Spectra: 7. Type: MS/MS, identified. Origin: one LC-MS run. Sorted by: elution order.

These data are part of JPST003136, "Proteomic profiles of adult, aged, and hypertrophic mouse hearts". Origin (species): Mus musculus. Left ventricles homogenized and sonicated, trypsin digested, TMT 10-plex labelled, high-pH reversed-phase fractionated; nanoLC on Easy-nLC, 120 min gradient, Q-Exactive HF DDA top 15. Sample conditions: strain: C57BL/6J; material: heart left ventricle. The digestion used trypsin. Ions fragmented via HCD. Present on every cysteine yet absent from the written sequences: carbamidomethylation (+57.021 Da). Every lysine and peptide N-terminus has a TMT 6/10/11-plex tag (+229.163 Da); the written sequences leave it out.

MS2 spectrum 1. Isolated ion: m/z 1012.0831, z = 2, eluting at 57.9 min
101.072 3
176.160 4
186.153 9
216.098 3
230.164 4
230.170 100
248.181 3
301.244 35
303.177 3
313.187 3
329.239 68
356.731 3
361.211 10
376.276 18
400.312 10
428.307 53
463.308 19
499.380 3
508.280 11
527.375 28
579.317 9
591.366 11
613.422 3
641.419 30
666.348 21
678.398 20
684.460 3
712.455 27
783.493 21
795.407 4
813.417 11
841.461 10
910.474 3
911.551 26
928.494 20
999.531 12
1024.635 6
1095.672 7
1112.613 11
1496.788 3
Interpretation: VVVNAAQLASYSQSK
Est. probability: 0.99
Formula: C84[13C]8H153N21[15N]2O27 | Residues whose order the peaks leave open: none
Ion assignments: immonium Q = 101.072 | int SQ = 216.098 | cleaved tag = 230.170 | a1 = 301.244 | int VVN = 313.187 | b1 = 329.239 | y1 = 376.276 | a2 = 400.312 | b2 = 428.307 | y2 = 463.308 | a3 = 499.380 | b3 = 527.375 | y3 = 591.366 | a4 = 613.422 | b4 = 641.419 | y4 = 678.398 | a5 = 684.460 | b5 = 712.455 | b6 = 783.493 | y5 = 841.461 | y6-H2O = 910.474 | b7 = 911.551 | y6 = 928.494 | y7 = 999.531 | b8 = 1024.635 | b9 = 1095.672 | y8 = 1112.613 | y12 = 1496.788

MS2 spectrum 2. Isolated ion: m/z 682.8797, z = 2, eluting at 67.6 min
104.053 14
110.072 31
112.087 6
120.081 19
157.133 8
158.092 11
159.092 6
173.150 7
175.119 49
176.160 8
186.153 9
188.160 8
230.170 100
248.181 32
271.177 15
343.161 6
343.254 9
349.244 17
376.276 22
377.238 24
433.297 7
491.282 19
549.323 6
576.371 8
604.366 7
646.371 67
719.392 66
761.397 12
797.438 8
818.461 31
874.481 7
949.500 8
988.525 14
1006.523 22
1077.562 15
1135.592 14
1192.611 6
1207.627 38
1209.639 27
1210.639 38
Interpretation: FNLDVMGAIR
Est. probability: 0.99
Formula: C58[13C]4H102N15[15N]O16S | Residues whose order the peaks leave open: none
Ion assignments: immonium M = 104.053 | immonium R-NH3 = 112.087 | immonium F = 120.081 | y1-NH3 = 158.092 | y1 = 175.119 | cleaved tag = 230.170 | y2-NH3 = 271.177 | int NLD = 343.161 | a1 = 349.244 | b1 = 377.238 | b2 = 491.282 | a3 = 576.371 | b3 = 604.366 | y6 = 646.371 | b4 = 719.392 | y7 = 761.397 | b5 = 818.461 | y8 = 874.481 | b6 = 949.500 | y9 = 988.525 | b7 = 1006.523 | b8 = 1077.562

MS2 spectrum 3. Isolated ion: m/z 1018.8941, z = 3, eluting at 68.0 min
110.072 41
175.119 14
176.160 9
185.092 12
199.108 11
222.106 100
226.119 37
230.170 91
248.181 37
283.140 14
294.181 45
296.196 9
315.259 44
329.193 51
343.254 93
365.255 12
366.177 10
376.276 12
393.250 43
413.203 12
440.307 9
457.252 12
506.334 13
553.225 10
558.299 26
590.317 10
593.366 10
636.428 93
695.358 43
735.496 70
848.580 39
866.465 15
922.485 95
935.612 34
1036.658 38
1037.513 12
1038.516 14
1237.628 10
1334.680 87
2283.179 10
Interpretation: LPPVVLSTPQGTGELPSIDGAVHTQPGR at M+2
Est. probability: 0.98
Formula: C132[13C]4H223N36[15N]O42 | Residues whose order the peaks leave open: P3-V4, P9-L15, S17-I18, G20-V22, P26-G27
Ion assignments: immonium H = 110.072 | y1 = 175.119 | int PS = 185.092 | int TP = 199.108 | int PQ = 226.119 | cleaved tag = 230.170 | int PQG = 283.140 | int PPV = 294.181 | int PVV = 296.196 | a1 = 315.259 | y3 = 329.193 | b1 = 343.254 | int PPVV = 393.250 | int PSID = 413.203 | b2 = 440.307 | y4 = 457.252 | int PPVVL = 506.334 | y5 = 558.299 | int PPVVLS = 593.366 | b4 = 636.428 | y6 = 695.358 | b5 = 735.496 | b6 = 848.580 | y9 = 922.485 | b7 = 935.612 | b8 = 1036.658 | y10 = 1037.513 | y10 isotope = 1038.516 | y12 = 1237.628 | y13 = 1334.680

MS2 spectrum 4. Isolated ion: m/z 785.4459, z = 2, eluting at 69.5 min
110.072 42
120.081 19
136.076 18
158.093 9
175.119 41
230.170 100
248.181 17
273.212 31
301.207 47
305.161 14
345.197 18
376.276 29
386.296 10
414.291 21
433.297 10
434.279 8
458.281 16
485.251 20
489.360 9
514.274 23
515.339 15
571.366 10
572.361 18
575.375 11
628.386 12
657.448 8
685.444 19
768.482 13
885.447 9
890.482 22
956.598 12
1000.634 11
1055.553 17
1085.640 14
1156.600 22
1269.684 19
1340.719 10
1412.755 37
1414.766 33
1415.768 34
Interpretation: ALTGLTVAEYFR
Est. probability: 0.99
Formula: C70[13C]4H117N16[15N]O20 | Residues whose order the peaks leave open: T6-A8, Y10-F11
Ion assignments: immonium F = 120.081 | immonium Y = 136.076 | y1-NH3 = 158.093 | y1 = 175.119 | cleaved tag = 230.170 | a1 = 273.212 | b1 = 301.207 | y2-NH3 = 305.161 | a2 = 386.296 | b2 = 414.291 | y3 = 485.251 | b3 = 515.339 | b4 = 572.361 | a5 = 657.448 | b5 = 685.444 | b6-H2O = 768.482 | y7 = 885.447 | b8 = 956.598 | y9 = 1055.553 | b9 = 1085.640 | y10 = 1156.600 | y11 = 1269.684

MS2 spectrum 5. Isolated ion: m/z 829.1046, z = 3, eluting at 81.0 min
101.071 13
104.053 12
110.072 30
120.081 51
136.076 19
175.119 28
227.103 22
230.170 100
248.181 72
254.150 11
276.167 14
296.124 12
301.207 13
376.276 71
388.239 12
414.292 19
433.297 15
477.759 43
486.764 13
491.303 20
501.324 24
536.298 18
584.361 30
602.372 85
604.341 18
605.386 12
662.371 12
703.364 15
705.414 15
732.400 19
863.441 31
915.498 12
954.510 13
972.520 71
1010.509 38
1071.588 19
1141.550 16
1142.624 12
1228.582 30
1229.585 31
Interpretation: ALSTPESGVALSMFMQNTLTR at M+2
Est. probability: 0.99
Formula: C104[13C]4H180N27[15N]O34S2 | Residues whose order the peaks leave open: P5-S7, N17-L19
Ion assignments: immonium Q = 101.071 | immonium M = 104.053 | immonium F = 120.081 | y1 = 175.119 | int PE = 227.103 | cleaved tag = 230.170 | y2 = 276.167 | b1 = 301.207 | b2 = 414.292 | b3 = 501.324 | b4-H2O = 584.361 | b4 = 602.372 | y5 = 604.341 | y6 = 732.400 | y7 = 863.441 | b7 = 915.498 | b8-H2O = 954.510 | b8 = 972.520 | y8 = 1010.509 | b9 = 1071.588 | y9 = 1141.550 | b10 = 1142.624 | y10 = 1228.582 | y10 isotope = 1229.585

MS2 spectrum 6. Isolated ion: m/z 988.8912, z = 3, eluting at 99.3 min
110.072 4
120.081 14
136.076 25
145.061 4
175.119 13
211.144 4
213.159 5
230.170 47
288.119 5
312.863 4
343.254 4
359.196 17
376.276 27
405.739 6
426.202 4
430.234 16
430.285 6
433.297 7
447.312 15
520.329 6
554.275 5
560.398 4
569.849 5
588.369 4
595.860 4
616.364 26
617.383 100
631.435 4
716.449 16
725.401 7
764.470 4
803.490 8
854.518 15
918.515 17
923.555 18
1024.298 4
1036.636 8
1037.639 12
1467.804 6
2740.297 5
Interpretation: LSWPPLLTADSGYYVLELVPSGK at M+1
Est. probability: 0.99
Formula: C135[13C]8H221N27[15N]2O38 | Residues whose order the peaks leave open: P4-L6, T8-G12, Y13-L18
Ion assignments: immonium Y = 136.076 | int SG = 145.061 | int PL = 211.144 | int VL = 213.159 | cleaved tag = 230.170 | int TAD = 288.119 | b1 = 343.254 | y1 = 376.276 | int YYV = 426.202 | b2 = 430.285 | y2 = 433.297 | y3 = 520.329 | a3 = 588.369 | b3 = 616.364 | y4 = 617.383 | y5 = 716.449 | b6 = 923.555 | b7 = 1036.636 | b7 isotope = 1037.639 | b12 = 1467.804

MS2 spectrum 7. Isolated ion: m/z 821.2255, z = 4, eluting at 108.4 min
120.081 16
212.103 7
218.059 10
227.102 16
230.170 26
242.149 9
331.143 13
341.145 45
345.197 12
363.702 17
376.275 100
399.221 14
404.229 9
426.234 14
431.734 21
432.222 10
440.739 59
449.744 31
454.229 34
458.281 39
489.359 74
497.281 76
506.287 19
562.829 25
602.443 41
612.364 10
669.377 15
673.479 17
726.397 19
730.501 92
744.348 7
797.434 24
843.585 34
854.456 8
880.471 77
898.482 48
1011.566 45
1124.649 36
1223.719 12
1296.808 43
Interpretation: DIPNGATLLVGGFGLCGIPENLIGALLK at M+1
Est. probability: 0.99
Formula: C144[13C]8H252N34[15N]2O41S | Residues whose order the peaks leave open: P3-N4, G11-I18, P19-L22
Ion assignments: immonium F = 120.081 | int PN = 212.103 | int CG = 218.059 | int PE = 227.102 | cleaved tag = 230.170 | int IGA = 242.149 | int GLC = 331.143 | int PEN = 341.145 | b1 = 345.197 | y1 = 376.275 | int IPEN = 454.229 | b2 = 458.281 | y2 = 489.359 | y3 = 602.443 | b4 = 669.377 | y4 = 673.479 | b5 = 726.397 | y5 = 730.501 | b6 = 797.434 | y6 = 843.585 | b7-H2O = 880.471 | b7 = 898.482 | b8 = 1011.566 | b9 = 1124.649 | b10 = 1223.719 | y10 = 1296.808